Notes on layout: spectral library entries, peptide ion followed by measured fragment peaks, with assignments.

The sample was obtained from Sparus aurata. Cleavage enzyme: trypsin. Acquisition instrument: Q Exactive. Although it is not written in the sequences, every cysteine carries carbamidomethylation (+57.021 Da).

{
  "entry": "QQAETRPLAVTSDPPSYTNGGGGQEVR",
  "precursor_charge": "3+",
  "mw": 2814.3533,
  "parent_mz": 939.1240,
  "mz": [195.7788, 196.4530, 204.0856, 230.0763, 239.1119, 240.0966, 257.1233, 265.1161, 274.1862, 282.1430, 282.8776, 282.8920, 442.0157, 457.2408, 499.4221, 515.6208, 614.8329, 622.3027, 632.8317, 634.0072, 645.3283, 648.3168, 661.3066, 681.3394, 690.3470, 700.8301, 702.3505, 709.8334, 710.3978, 759.3713, 785.7980, 855.4312, 873.4147, 903.9653, 904.4556, 908.2527, 913.4233, 933.1165, 974.4615, 978.4982, 995.5246, 1010.5593, 1077.5693, 1095.5897, 1118.5938, 1137.5233, 1141.5907, 1145.4841, 1153.5531, 1205.6343, 1224.5585, 1225.5525, 1269.6482, 1280.6215, 1282.6572, 1321.6058, 1379.6852, 1380.6801, 1397.6959, 1418.6592, 1460.6670, 1767.9838, 1768.2050, 2809.6011],
  "y": [36, 40, 42, 38, 35, 74, 39, 32, 75, 41, 36, 80, 66, 31, 30, 30, 96, 37, 39, 31, 63, 36, 55, 38, 256, 63, 45, 999, 41, 102, 61, 33, 147, 39, 39, 32, 40, 48, 124, 85, 48, 82, 101, 41, 79, 68, 59, 41, 48, 37, 50, 75, 35, 57, 47, 287, 92, 193, 490, 335, 46, 66, 56, 44],
  "ion": ["", "", "", "", "b2-H2O", "b2-NH3", "b2", "internal-YT", "y2", "internal-PPS", "", "", "", "", "", "", "", "", "b12-H2O(2+)", "", "y6", "", "y13(2+)", "", "b13-H2O(2+)", "y14-H2O(2+)", "y7", "y14(2+)", "", "y8", "", "", "y9", "", "", "", "", "prec-H2O(3+)", "y10", "b9-NH3", "b9", "", "b10-NH3", "", "", "y11", "", "", "", "", "y12", "y12+i", "", "", "", "y13", "b13-H2O", "b13-NH3", "b13", "y14", "", "", "", ""]
}
Estimated confidence: 99%

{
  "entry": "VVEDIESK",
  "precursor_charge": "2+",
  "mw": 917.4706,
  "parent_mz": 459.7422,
  "mz": [70.0294, 70.0657, 72.0814, 74.0606, 84.0448, 84.0813, 86.0969, 87.0557, 88.0397, 101.0713, 102.0552, 104.0531, 110.0714, 120.0809, 129.0657, 129.1021, 130.0861, 133.0426, 136.0754, 147.1124, 158.0919, 167.0553, 169.0968, 171.1489, 172.0712, 173.1281, 175.1187, 197.1282, 199.1437, 201.1230, 209.0915, 215.1386, 216.1341, 217.0814, 226.1182, 227.0656, 229.1177, 234.1444, 243.1333, 243.1451, 245.0764, 274.1863, 299.0607, 306.1582, 312.1546, 330.1646, 331.1972, 340.1493, 344.1437, 345.1760, 358.1599, 363.1869, 435.2010, 471.2554, 476.2709, 487.2027, 591.2961, 702.3290, 720.3391, 819.4055],
  "y": [11, 71, 999, 20, 43, 153, 208, 44, 36, 23, 56, 12, 35, 19, 20, 132, 38, 21, 21, 59, 11, 14, 11, 608, 13, 17, 38, 11, 149, 46, 10, 14, 23, 18, 20, 12, 38, 179, 19, 12, 63, 19, 11, 30, 26, 12, 19, 21, 29, 63, 38, 54, 13, 12, 68, 13, 40, 30, 134, 26],
  "ion": ["", "", "imm V", "", "imm E-H2O", "imm K-NH3", "imm L/I", "", "imm D", "", "imm E", "", "", "", "", "y1-H2O", "y1-NH3", "", "", "y1", "", "", "", "a2", "", "", "", "", "b2", "internal-VE-CO", "", "internal-IE-CO", "y2-H2O", "internal-ES", "", "internal-ED-H2O", "internal-VE", "y2", "internal-IE", "", "internal-ED", "", "", "", "internal-IES-H2O", "internal-IES", "", "internal-EDI-H2O", "internal-VED", "y3-H2O", "internal-EDI", "y3", "", "", "y4", "internal-EDIE", "y5", "y6-H2O", "y6", "y7"]
}
Estimated confidence: 99%